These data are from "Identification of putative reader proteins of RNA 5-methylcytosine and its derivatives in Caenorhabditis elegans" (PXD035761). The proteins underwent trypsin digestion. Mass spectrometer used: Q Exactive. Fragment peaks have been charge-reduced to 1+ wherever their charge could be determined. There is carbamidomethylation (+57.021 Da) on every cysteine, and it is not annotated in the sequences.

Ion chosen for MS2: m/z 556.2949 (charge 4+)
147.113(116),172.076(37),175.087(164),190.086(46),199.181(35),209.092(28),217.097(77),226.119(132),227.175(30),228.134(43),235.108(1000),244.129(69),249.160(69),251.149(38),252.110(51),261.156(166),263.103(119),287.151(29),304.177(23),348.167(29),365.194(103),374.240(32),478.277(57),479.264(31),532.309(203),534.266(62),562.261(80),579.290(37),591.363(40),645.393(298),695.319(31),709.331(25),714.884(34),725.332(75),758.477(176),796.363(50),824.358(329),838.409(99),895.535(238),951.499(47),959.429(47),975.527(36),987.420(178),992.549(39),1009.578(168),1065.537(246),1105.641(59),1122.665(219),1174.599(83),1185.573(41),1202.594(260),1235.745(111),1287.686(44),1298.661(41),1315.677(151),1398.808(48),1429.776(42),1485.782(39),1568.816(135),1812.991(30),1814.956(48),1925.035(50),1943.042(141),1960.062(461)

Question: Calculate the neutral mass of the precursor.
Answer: The neutral mass is 2221.150 Da, from (m/z − 1.00728) × 4.

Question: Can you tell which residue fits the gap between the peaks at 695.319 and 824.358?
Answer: The peaks are 129.039 apart, matching glutamate (E) with residue mass 129.043.

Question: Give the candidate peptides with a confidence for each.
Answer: DFFREEYILNHLIGTLNK (confident, 99%)

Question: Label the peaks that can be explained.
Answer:
y1	147.113
y2	261.156
y3	374.240
y5	532.309
y6	645.393
y7	758.477
y8	895.535
y9	1009.578
y10	1122.665
y11	1235.745
y12	1398.808
y15	1812.991
y16	1960.062
b2	263.103
b5	695.319
b6	824.358
b7	987.420
y2-NH3	244.129
y9-NH3	992.549
y10-NH3	1105.641
y16-NH3	1943.042
a2	235.108
a6	796.363
a7	959.429
int(IL-CO)	199.181
int(IL)	227.175
int(LN)	228.134
int(HL)	251.149
int(NH)	252.110
int(FR)	304.177
int(LNH)	365.194
int(ILNH)	478.277
int(FREE)	562.261

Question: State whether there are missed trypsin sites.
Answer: Cleavage did not occur after R4; the total is 1.

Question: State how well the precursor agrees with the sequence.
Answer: -1.2 ppm, based on a calculated m/z of 556.2956.